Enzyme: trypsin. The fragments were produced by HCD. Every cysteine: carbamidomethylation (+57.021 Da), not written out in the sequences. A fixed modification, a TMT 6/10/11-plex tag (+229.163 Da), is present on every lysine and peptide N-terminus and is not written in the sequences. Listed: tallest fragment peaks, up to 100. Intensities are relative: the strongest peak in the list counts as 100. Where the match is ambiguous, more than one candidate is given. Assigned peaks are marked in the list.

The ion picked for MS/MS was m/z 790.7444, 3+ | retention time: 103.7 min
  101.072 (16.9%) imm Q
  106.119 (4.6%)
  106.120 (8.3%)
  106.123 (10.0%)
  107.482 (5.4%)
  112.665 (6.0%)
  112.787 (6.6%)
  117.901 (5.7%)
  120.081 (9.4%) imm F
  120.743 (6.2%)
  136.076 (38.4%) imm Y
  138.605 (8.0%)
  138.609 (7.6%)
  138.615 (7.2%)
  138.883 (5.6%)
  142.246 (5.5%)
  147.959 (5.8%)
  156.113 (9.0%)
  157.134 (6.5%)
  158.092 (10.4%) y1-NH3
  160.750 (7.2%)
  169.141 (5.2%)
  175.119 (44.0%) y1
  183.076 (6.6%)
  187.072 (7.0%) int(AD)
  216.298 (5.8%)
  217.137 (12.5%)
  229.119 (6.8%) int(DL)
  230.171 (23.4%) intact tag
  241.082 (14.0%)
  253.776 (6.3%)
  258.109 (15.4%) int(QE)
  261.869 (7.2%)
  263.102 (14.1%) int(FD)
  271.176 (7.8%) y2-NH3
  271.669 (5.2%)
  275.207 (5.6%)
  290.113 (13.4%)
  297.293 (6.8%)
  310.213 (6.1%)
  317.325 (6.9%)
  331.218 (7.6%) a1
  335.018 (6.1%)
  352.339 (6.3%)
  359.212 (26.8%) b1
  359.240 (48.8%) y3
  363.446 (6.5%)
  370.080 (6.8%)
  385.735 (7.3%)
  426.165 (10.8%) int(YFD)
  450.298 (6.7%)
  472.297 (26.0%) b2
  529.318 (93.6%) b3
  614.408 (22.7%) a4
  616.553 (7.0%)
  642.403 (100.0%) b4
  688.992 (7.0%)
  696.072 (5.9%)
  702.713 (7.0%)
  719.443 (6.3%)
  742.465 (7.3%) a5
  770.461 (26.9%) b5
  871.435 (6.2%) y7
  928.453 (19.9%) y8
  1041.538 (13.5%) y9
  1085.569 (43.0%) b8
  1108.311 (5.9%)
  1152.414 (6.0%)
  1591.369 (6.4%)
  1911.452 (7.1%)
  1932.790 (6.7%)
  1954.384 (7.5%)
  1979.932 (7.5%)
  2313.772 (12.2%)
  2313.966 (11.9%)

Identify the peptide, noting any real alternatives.
ELGIQEADLMIGSYFDALR (99%)

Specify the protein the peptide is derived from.
Uncharacterized protein, isoform C (Dmel\CG14434, X2JAQ5), residues 192 to 210; number of other genes with the same peptide: 1.

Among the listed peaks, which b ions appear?
b1, b2, b3, b4, b5 and b8.

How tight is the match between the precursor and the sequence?
Taking 790.7453 as the calculated m/z, the error equals -1.1 ppm.

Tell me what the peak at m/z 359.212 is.
The ion at m/z 359.212 is b1, corresponding to the first residue (E), charge 1+.